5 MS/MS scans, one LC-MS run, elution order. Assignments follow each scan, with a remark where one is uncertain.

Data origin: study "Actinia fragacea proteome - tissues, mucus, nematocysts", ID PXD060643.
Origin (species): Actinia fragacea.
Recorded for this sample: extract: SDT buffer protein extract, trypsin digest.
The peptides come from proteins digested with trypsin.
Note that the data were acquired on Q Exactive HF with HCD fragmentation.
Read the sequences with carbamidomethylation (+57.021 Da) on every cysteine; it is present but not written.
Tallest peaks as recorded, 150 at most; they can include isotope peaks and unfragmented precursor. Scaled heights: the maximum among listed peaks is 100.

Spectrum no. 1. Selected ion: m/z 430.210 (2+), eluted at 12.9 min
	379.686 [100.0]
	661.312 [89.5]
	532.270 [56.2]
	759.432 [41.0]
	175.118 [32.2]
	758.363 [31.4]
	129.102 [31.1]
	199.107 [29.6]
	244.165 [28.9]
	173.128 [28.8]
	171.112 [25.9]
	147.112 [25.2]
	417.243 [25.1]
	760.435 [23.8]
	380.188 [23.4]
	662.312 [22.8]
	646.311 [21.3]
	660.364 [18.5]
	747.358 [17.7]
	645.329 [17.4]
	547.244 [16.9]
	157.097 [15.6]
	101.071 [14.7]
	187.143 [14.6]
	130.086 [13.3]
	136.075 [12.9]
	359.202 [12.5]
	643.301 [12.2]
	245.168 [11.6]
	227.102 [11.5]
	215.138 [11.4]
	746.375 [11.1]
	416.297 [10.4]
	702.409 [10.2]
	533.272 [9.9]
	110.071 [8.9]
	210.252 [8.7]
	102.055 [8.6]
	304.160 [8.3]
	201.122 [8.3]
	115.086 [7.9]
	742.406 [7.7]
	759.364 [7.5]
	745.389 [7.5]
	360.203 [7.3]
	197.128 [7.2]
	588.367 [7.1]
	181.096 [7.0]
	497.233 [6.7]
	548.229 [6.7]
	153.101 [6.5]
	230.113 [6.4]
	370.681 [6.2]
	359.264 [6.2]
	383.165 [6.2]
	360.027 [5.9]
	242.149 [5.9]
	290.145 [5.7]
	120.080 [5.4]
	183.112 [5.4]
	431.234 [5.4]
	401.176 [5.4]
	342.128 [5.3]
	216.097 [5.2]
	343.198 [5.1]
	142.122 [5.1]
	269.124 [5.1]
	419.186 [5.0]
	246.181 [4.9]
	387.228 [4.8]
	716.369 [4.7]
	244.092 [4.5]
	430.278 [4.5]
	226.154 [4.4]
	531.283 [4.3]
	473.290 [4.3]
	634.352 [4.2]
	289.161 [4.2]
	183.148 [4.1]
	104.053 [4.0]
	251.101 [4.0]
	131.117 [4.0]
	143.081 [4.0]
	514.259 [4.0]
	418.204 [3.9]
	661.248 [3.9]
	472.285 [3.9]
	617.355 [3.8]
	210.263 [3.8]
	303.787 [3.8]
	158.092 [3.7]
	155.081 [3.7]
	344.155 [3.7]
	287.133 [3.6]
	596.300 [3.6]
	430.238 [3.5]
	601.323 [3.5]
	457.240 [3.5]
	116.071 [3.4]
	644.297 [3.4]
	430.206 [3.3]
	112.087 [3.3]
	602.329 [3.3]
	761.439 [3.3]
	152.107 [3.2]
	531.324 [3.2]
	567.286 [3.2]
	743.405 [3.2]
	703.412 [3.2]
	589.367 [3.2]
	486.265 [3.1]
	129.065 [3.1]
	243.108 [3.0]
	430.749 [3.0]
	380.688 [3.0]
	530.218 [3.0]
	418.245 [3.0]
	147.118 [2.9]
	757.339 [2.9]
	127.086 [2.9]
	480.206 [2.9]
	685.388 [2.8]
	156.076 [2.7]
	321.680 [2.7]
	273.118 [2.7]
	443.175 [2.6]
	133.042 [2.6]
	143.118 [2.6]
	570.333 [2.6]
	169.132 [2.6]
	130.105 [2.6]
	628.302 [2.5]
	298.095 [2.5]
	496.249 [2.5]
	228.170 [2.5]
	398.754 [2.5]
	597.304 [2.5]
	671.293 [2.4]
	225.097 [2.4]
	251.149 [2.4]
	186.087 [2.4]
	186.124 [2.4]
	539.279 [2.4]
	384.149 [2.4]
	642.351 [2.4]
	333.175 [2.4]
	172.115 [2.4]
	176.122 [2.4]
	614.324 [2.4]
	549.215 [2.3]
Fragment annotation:
y1 175.118
y2 290.145
y3 419.186
y4 548.229
y5 661.312
y6 758.363
y6++ 379.686
b2 199.107
y1-NH3 158.092
y2-NH3 273.118
y3-H2O 401.176
y4-H2O 530.218
y5-H2O 643.301
y6-H2O++ 370.681
b2-H2O 181.096
a2 171.112
parent++ 430.206
Imm-E 102.055
Imm-R-NH3 112.087
a2 isotope 172.115
y1 isotope 176.122
y6++ isotope 380.188
y6++ 2nd isotope 380.688
y5 isotope 662.312
y6 isotope 759.364
Interpretation: TPLEEDR (confidence 98%)
Likely also present: VGNTQIVK (2+, m/z 429.75): y1 147.112, b2 157.097, y2 246.181, y3 359.264, y5 588.367, y6 702.409, y7 759.432

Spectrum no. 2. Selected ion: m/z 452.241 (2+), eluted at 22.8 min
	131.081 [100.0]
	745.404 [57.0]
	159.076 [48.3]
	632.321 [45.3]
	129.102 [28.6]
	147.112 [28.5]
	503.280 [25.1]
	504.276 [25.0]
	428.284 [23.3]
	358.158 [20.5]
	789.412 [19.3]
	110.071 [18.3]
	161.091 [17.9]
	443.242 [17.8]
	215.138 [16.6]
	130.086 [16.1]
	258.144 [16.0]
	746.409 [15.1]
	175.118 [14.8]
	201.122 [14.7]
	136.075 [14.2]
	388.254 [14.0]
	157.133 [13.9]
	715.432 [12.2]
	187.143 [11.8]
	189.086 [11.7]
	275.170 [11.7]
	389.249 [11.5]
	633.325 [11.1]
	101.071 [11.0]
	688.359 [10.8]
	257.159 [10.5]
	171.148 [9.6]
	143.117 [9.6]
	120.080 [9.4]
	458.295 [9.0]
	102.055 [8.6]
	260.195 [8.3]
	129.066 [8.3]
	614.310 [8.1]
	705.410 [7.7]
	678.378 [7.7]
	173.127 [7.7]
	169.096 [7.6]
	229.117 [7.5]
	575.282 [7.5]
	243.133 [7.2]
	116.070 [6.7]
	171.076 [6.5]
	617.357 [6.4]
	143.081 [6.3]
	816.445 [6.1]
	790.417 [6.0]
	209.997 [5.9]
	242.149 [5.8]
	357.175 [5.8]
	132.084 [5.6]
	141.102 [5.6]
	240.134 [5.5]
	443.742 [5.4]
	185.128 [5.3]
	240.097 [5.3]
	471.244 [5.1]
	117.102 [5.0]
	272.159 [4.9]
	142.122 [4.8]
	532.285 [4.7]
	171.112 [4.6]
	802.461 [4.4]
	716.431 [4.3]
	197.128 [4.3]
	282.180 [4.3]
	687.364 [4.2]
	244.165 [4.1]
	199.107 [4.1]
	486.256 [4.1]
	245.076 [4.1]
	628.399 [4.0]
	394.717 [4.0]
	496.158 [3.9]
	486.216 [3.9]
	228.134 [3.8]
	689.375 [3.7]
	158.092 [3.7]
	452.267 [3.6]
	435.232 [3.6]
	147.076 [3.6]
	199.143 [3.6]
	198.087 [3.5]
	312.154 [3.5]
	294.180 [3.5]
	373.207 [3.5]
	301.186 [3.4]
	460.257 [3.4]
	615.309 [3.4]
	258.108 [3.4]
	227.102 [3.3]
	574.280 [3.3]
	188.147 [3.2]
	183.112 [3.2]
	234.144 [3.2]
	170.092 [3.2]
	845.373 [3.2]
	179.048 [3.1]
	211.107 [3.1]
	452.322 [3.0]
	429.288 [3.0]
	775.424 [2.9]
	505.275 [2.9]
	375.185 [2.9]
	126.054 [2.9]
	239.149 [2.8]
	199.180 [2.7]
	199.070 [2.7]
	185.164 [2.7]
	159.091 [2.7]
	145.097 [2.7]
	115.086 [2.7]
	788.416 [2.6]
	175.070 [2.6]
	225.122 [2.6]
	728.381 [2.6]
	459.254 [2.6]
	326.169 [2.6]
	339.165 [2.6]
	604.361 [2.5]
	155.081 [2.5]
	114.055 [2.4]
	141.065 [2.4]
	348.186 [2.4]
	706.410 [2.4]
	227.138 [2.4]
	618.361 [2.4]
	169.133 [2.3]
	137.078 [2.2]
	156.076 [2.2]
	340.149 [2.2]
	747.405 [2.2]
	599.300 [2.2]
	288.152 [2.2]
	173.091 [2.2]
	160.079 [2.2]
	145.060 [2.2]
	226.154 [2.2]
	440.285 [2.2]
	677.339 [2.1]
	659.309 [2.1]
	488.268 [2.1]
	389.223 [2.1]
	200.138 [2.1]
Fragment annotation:
y1 147.112
y2 275.170
y3 388.254
y4 503.280
y5 632.321
y6 745.404
y6++ 373.207
y7 816.445
b2 159.076
b3 272.159
y1-H2O 129.102
y1-NH3 130.086
y2-H2O 257.159
y2-NH3 258.144
y4-NH3 486.256
y5-H2O 614.310
y6-NH3 728.381
b2-H2O 141.065
a2 131.081
a3 244.165
LED-H2O internal 340.149
DLQ internal 357.175
LED internal 358.158
LEDL internal 471.244
EDLQ internal 486.216
Imm-Q 101.071
Imm-E 102.055
a2 isotope 132.084
b2 isotope 160.079
y5-H2O isotope 615.309
y5 isotope 633.325
y6 isotope 746.409
Interpretation: SALEDLQK (confidence 99%)

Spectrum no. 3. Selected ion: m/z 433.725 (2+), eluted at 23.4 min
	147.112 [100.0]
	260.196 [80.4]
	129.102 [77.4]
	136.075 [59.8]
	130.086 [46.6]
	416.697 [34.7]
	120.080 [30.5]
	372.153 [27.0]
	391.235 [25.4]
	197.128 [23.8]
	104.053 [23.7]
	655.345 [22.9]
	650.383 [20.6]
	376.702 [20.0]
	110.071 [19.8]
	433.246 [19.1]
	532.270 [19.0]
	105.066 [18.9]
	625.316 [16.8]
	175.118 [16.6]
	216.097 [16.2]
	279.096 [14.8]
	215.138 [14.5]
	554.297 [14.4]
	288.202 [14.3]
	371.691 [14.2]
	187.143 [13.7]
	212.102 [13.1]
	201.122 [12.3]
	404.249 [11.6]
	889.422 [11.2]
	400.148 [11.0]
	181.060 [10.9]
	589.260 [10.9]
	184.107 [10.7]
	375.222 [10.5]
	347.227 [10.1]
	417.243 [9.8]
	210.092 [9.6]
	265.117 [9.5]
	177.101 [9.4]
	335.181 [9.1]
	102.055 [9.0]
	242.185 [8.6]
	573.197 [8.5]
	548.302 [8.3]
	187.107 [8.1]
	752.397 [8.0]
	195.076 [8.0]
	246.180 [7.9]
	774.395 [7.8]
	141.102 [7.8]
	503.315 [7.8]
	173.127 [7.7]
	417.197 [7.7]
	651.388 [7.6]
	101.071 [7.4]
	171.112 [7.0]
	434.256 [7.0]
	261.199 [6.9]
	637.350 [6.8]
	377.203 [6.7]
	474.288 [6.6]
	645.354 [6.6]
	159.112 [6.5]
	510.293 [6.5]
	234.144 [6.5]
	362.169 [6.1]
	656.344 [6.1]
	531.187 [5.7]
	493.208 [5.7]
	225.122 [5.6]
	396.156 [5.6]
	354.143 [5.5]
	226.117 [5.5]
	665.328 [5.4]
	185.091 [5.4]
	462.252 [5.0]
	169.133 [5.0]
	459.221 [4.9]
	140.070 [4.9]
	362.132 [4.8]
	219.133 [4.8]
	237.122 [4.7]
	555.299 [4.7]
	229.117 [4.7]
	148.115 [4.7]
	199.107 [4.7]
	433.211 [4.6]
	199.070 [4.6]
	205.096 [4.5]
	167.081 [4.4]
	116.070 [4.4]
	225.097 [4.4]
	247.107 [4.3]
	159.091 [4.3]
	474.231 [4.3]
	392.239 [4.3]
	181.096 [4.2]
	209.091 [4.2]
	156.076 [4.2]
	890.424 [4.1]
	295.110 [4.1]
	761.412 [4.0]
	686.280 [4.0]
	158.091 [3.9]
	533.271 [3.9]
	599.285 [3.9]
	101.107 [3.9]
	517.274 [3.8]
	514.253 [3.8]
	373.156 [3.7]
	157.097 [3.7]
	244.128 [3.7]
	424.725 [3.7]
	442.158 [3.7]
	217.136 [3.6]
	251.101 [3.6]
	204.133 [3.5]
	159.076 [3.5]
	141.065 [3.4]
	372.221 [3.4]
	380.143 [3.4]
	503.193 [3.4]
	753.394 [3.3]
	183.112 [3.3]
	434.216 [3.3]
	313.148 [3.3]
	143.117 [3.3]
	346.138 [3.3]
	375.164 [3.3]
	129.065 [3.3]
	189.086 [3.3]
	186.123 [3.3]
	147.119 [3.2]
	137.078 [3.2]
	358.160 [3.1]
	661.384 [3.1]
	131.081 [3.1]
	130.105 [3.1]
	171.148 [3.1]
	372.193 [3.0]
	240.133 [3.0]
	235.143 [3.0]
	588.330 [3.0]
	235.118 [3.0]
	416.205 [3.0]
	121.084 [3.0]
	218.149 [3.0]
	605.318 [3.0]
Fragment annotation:
y1 147.112
y2 260.196
y3 391.235
y4 554.297
y5 655.345
y6 752.397
y6++ 376.702
b2 212.102
b3 313.148
y1-H2O 129.102
y1-NH3 130.086
y2-H2O 242.185
b2-NH3 195.076
a2 184.107
PTY internal 362.169
TYM internal 396.156
PTYM internal 493.208
Imm-K 101.107
Imm-M 104.053
Imm-Y 136.075
y1-H2O isotope 130.105
Imm-Y isotope 137.078
y1 isotope 148.115
y2 isotope 261.199
y6++ isotope 377.203
y3 isotope 392.239
y4 isotope 555.299
y5 isotope 656.344
y6 isotope 753.394
Interpretation: NPTYMLK (confidence 95%)

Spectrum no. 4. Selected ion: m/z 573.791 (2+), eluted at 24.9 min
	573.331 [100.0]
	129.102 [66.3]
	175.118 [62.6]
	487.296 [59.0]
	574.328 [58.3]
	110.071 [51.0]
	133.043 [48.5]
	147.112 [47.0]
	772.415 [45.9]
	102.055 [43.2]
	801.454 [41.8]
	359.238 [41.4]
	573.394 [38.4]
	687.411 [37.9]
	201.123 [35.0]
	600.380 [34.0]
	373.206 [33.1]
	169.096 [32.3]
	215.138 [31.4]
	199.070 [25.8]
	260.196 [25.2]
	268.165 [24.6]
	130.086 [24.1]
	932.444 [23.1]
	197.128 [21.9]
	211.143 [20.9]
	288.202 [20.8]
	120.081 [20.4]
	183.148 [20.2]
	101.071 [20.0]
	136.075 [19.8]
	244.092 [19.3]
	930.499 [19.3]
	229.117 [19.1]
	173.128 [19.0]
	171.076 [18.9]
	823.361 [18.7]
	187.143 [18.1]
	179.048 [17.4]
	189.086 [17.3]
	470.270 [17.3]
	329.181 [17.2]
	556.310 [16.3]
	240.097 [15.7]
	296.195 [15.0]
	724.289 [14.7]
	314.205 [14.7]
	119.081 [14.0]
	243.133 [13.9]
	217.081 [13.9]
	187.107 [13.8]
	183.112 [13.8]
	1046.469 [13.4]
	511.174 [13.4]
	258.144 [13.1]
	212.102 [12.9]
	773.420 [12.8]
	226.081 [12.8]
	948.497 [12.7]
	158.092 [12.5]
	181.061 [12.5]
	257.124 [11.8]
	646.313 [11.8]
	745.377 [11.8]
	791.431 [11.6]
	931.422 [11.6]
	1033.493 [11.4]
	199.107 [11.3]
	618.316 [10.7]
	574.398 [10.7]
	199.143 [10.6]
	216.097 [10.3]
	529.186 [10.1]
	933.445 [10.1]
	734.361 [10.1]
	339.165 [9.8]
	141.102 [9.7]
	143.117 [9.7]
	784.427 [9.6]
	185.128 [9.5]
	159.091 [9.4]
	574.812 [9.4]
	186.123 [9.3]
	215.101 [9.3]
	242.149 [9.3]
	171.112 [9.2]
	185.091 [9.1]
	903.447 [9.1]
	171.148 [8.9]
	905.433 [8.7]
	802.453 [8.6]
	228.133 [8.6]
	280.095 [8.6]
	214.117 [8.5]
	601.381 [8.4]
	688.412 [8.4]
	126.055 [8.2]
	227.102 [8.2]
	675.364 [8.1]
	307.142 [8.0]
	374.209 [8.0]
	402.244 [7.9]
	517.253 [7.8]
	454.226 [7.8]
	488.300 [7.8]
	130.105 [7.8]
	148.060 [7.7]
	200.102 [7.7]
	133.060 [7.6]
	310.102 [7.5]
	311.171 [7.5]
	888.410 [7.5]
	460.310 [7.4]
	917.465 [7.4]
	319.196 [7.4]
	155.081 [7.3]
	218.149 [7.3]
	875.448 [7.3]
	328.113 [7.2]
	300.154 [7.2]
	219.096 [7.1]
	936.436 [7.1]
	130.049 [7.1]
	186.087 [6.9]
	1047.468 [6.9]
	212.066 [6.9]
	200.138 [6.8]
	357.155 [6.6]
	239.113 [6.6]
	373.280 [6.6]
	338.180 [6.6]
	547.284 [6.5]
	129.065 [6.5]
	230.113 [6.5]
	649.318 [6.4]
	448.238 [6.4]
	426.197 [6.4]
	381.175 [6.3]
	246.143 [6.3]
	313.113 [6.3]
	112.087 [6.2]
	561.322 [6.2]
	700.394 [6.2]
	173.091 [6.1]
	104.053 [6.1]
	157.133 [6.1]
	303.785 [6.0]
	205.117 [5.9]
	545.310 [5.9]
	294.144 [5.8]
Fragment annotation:
y1 175.118
y2 288.202
y3 359.238
y4 487.296
y5 600.380
y6 687.411
y7 801.454
y8 930.499
b2 217.081
y1-NH3 158.092
y4-NH3 470.270
y7-NH3 784.427
b2-H2O 199.070
b3-H2O 328.113
b5-H2O 529.186
a1 102.055
a2 189.086
SLQ-H2O internal 311.171
SLQ internal 329.181
Imm-Q 101.071
Imm-R-NH3 112.087
y4 isotope 488.300
y5 isotope 601.381
y6 isotope 688.412
y7 isotope 802.453
Interpretation: ESENSLQALR (confidence 99%)

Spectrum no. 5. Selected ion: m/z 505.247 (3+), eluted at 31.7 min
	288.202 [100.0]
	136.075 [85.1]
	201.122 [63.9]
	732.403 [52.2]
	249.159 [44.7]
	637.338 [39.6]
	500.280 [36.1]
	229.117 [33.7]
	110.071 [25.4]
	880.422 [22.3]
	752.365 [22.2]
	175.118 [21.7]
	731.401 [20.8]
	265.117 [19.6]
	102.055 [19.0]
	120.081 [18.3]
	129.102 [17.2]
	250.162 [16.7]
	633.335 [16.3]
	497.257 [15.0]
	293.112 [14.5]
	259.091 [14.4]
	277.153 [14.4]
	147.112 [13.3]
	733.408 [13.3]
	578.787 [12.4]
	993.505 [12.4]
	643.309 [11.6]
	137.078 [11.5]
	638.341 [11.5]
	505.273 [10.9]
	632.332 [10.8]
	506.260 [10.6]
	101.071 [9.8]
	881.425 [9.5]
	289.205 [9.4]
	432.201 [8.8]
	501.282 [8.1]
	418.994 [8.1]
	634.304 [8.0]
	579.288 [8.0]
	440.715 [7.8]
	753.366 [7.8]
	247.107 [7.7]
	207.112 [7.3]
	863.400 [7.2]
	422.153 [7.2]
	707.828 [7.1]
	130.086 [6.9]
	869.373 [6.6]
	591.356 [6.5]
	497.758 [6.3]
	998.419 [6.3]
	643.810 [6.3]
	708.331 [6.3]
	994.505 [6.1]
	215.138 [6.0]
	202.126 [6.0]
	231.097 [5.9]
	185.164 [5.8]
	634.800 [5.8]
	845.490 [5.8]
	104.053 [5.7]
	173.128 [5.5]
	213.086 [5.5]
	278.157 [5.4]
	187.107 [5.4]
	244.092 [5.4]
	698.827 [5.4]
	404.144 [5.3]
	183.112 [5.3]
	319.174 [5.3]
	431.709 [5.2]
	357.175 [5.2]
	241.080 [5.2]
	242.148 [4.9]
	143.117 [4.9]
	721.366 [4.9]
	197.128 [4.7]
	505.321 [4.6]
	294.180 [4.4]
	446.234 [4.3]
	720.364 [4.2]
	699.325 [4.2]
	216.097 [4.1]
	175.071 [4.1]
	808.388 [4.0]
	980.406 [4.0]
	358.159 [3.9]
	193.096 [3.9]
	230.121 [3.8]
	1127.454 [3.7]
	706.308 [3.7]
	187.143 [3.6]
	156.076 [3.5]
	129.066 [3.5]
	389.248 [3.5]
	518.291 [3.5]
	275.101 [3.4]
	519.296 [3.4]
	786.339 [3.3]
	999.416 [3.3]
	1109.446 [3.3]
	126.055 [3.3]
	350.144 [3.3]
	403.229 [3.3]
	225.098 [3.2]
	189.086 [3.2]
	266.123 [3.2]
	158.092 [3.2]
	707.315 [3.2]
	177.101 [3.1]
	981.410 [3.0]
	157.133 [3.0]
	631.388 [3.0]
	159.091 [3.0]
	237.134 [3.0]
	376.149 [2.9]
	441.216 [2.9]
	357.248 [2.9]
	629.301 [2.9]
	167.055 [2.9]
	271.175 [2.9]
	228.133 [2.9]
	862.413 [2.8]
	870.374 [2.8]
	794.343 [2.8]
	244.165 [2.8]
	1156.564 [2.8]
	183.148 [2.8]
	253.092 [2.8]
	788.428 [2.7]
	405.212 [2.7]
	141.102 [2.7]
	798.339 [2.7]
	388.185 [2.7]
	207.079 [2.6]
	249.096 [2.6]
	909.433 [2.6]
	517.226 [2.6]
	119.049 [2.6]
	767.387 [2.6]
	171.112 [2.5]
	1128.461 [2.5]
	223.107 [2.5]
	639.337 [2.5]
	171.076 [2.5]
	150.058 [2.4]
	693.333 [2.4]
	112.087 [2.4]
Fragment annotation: -
Interpretation: unidentified